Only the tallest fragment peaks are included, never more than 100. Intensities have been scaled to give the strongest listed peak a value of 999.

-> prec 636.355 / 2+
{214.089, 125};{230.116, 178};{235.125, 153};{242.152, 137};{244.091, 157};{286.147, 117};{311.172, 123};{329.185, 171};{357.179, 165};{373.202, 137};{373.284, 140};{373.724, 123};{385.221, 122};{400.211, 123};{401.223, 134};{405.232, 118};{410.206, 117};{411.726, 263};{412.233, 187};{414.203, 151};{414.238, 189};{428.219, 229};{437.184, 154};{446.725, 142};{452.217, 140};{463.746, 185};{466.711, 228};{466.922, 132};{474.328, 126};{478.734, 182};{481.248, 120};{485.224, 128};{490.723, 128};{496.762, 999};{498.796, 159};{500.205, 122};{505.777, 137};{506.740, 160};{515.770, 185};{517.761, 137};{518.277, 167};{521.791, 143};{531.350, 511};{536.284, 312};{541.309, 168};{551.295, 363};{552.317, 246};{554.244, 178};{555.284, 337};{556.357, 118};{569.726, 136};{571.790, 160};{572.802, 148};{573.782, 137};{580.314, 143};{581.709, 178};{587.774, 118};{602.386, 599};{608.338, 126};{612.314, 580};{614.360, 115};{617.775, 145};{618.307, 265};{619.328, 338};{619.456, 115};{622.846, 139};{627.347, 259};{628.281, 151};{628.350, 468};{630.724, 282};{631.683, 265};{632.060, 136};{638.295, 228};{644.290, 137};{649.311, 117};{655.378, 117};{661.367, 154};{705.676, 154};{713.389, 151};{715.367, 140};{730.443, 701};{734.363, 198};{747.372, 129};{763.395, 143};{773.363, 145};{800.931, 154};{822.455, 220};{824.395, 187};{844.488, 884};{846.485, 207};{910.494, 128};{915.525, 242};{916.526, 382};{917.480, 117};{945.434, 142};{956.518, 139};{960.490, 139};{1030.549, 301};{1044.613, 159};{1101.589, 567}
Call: GIADANQAGTLLK - 99%
Mods: none; Share of listed intensity explained: 27%; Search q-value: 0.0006; Organism: Phocaeicola dorei; Measured neutral mass: 1270.695 Da; Residues the ladder does not order: G1-I2, L11-K13
Annotation:
242.152 b3
357.179 b4
373.284 y3
410.206 b5-H2O
414.238 y8-NH3++
428.219 b5
474.328 y4
515.770 y10++
531.350 y5
551.295 y11++
602.386 y6
627.347 p-H2O++
730.443 y7
844.488 y8
915.525 y9
1030.549 y10
1101.589 y11

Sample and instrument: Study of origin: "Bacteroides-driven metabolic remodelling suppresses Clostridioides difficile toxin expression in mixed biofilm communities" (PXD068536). Organism(s): Phocaeicola dorei CL02T00C15. Sample details: strain: CL02T00C15; medium: SAB+ broth. The protein sample was treated with trypsin for digestion. Instrument | timsTOF Pro.